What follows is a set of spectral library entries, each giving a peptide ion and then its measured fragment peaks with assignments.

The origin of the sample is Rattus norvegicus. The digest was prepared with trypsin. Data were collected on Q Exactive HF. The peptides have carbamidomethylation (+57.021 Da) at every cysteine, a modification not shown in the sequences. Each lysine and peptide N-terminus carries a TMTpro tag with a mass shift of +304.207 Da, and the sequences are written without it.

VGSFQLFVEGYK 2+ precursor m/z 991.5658
120.081: 5% <Imm-F>
138.055: 3%
175.119: 5%
230.170: 14%
232.177: 5%
233.180: 10%
305.214: 17% <tag ion>
323.225: 10%
376.288: 14% <a(1)>
388.288: 4%
404.283: 33% <b(1)>
451.320: 26% <y(1)>
461.304: 9% <b(2)>
520.341: 4% <a(3)>
548.336: 13% <b(3)>
614.383: 11% <y(2)>
667.372: 3%
667.410: 6% <a(4)>
668.376: 6%
671.405: 41% <y(3)>
677.394: 4% <b(4)-H2O>
695.405: 16% <b(4)>
712.432: 4%
780.459: 6%
781.461: 19%
782.437: 6% <y(4)-H2O>
795.468: 8% <a(5)>
800.447: 33% <y(4)>
823.463: 48% <b(5)>
878.518: 3%
892.557: 3%
899.515: 25% <y(5)>
908.553: 7% <a(6)>
936.547: 36% <b(6)>
963.606: 3%
1046.584: 29% <y(6)>
1055.621: 9% <a(7)>
1083.616: 41% <b(7)>
1154.598: 3%
1154.692: 4% <a(8)>
1159.668: 16% <y(7)>
1182.684: 25% <b(8)>
1270.700: 3% <y(8)-NH3>
1287.726: 7% <y(8)>
1311.727: 23% <b(9)>
1368.751: 8% <b(10)>
1417.714: 4%
1421.720: 3%
1434.795: 5% <y(9)>
1503.814: 4% <y(10)-H2O>
1521.818: 4% <y(10)>
1531.815: 6% <b(11)>
1578.849: 14% <y(11)>
1677.917: 5%
1749.952: 4%
1752.963: 4%
1802.971: 5%
1806.985: 7%
1820.987: 45%
1825.000: 49%
1874.092: 4%
1964.108: 8%
1981.121: 100%
2811.344: 3%
Estimated probability: 0.99

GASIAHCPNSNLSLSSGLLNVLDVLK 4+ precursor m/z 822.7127
110.071: 9% <Imm-H>
120.081: 12%
186.124: 8%
228.134: 8% <int(NL)>
230.170: 8%
305.214: 10% <tag ion>
418.298: 23%
451.320: 100% <y(1)>
564.404: 80% <y(2)>
598.388: 41%
623.392: 9%
633.389: 8% <b(4)>
663.473: 24% <y(3)>
694.466: 9%
695.372: 13%
704.426: 17% <b(5)>
711.473: 22%
722.460: 46%
778.500: 33% <y(4)>
779.486: 15%
795.513: 11%
805.498: 8%
824.429: 14%
840.516: 12%
841.486: 17% <b(6)>
842.438: 39%
891.583: 43% <y(5)>
955.525: 29%
968.573: 15%
973.521: 11% <a(7)>
1001.515: 34% <b(7)>
1012.546: 22%
1081.658: 8%
1104.694: 8% <y(7)>
1126.589: 13%
1213.619: 26%
1278.643: 12%
1296.657: 9%
1299.642: 8% <b(10)>
1367.693: 18%
1385.705: 8%
1395.674: 7% <b(11)-H2O>
1413.686: 40% <b(11)>
1498.775: 11% <a(12)>
1526.770: 69% <b(12)>
1578.764: 11%
1595.791: 84% <b(13)-H2O>
1613.802: 66% <b(13)>
1708.874: 53% <b(14)-H2O>
1726.885: 36% <b(14)>
1795.905: 25% <b(15)-H2O>
1813.918: 36% <b(15)>
1864.924: 11%
1882.938: 17% <b(16)-H2O>
1900.948: 9% <b(16)>
1921.946: 18%
1939.960: 83% <b(17)-H2O>
1957.972: 99% <b(17)>
2043.060: 18% <a(18)>
2054.038: 8% <b(18)-NH3>
2071.056: 63% <b(18)>
2184.141: 15% <b(19)>
2298.183: 19% <b(20)>
2397.251: 32% <b(21)>
Estimated probability: 0.99